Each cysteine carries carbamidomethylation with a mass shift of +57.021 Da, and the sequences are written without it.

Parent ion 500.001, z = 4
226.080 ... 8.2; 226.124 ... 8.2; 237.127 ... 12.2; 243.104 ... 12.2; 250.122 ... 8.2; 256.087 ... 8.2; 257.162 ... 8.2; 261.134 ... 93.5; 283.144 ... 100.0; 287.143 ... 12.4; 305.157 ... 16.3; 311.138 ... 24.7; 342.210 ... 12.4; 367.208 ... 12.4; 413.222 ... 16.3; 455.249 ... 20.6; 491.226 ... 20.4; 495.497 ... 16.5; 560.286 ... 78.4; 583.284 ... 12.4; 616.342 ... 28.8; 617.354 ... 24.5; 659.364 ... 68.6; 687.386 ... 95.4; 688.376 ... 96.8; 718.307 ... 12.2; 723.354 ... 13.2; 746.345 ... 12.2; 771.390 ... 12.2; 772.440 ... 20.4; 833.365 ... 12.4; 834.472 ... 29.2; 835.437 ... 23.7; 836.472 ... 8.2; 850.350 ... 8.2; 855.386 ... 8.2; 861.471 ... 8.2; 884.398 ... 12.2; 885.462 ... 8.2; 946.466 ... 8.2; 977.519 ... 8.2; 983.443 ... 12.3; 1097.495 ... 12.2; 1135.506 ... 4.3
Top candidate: TTEHTLDGQNQIVFTHR [90%]
Matched intensity: 22%
Bonds covered: 7 of 16
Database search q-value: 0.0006
Protein: Zmp:0000000846 (LOC110509691, A0A8K9XB19)
Species: Oncorhynchus mykiss
Fragment assignments:
| m/z | ion |
|---|---|
| 413.222 | y3 |
| 495.497 | precursor-18^4 |
| 560.286 | y4 |
| 659.364 | y5 |
| 772.440 | y6 |
| 855.386 | b8 |
| 983.443 | b9 |
| 1097.495 | b10 |

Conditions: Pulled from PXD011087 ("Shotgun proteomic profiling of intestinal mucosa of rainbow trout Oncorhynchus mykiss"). Source organism: Oncorhynchus mykiss. Experimental condition: material: posterior intestinal mucosa; treatment: mock exposure (sterile tryptic soya broth); time: 3 days post exposure; extract: FASP tryptic digest. Proteins were proteolysed with trypsin. Spectrometer: TripleTOF 5600.